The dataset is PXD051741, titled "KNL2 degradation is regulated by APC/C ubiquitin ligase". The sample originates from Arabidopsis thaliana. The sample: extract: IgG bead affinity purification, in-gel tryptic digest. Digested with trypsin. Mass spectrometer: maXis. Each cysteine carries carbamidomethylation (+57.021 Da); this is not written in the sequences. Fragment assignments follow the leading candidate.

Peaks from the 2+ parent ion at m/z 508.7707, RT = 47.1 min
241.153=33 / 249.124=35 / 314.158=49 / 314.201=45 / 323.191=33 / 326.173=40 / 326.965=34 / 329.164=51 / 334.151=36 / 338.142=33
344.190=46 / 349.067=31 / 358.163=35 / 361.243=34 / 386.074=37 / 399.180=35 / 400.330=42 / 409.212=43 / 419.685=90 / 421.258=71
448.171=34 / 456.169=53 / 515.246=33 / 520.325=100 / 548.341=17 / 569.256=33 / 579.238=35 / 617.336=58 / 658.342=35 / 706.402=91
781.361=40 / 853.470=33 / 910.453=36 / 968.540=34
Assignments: {"421.258": "y3+ +FVR", "520.325": "y4+ +V", "706.402": "y5+ +W", "853.470": "y6+ +F"}
Leading candidate: YFWVFVR (prob. 98%)
Observed mass: 1015.527 Da